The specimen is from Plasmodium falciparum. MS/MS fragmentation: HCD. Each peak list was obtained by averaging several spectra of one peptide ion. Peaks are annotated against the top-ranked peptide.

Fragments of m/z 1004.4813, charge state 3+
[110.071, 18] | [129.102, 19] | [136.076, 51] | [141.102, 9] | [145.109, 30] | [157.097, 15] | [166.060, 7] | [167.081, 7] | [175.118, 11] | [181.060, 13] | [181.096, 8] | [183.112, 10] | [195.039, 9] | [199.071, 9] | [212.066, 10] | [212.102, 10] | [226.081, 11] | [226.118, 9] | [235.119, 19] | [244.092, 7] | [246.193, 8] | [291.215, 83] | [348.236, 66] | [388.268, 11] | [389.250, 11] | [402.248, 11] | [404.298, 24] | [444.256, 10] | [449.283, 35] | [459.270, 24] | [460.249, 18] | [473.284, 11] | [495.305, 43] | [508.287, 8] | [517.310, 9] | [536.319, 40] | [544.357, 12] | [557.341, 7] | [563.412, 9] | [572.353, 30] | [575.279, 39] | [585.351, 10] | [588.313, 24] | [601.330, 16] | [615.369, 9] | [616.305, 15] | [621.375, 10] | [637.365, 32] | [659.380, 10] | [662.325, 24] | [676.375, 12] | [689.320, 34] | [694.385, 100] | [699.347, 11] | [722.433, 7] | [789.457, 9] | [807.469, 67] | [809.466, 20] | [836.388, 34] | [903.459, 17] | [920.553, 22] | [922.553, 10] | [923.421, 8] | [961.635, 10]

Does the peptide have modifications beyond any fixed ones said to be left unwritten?
Yes. Modification entry: an iTRAQ 4-plex tag on the N-terminus, carbamidomethylation on C8 and an iTRAQ 4-plex tag on K24.

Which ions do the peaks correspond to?
imm. Y 136.076
cleaved tag 145.109
int EN-H2O 226.081
int EN 244.092
y1 291.215
y2 348.236
y3 449.283
b3 460.249
y4 536.319
b4 575.279
y5 637.365
y6-H2O 676.375
b5 689.320
y6 694.385
y7-H2O 789.457
y7 807.469
b6 836.388
y8 920.553
b7 923.421

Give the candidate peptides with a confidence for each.
[iTRAQ4plex]-ISDDNFSC[Carbamidomethyl]INNFENNYILGTSTGK[iTRAQ4plex]
Confidence: firm
Alternatives: none

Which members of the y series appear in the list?
y1, y2, y3, y4, y5, y6, y7 and y8.